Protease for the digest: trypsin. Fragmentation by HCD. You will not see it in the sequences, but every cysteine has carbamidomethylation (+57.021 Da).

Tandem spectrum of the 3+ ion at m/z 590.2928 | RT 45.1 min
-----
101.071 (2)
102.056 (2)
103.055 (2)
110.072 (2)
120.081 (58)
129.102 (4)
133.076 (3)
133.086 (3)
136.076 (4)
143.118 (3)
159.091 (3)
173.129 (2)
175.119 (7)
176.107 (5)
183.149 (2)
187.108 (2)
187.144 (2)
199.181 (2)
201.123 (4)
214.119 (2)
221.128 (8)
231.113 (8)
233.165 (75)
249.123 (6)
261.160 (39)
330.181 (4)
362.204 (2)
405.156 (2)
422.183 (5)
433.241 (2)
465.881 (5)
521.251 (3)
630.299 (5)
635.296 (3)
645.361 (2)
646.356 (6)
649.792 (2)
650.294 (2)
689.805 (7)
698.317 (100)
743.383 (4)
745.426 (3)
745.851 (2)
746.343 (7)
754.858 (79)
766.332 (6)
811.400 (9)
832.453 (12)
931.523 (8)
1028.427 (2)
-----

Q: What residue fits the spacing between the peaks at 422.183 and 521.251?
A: Measured gap 99.068 versus residue mass 99.068: a match to valine (V).

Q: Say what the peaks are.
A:
y1 +R	175.119
y3 +CS	422.183
y4 +V	521.251
y5 +N	635.296
y6 +M	766.332
y8 +FD	1028.427
y10++ +NR	649.792
y11++ +P	698.317
y11+++	465.881
y12++ +L	754.858
y13++ +I	811.400
b2 +FI	261.160
y3-NH3	405.156
y11-NH3++	689.805
y12-NH3++	746.343
b12-NH3++	745.851
a2	233.165
internal-NV	214.119
internal-PNRFD	630.299
imm F	120.081
y10++ iso1	650.294

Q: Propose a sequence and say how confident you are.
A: FILPNRFDMNVCSR
Estimated confidence: firm, 99%
Further peaks fit a co-eluting peptide: FTVSVNVAAGSK (2+, m/z 590.32): b2 249.123, y4 362.204, y5 433.241, y7 646.356, y8 745.426, y9 832.453, y10 931.523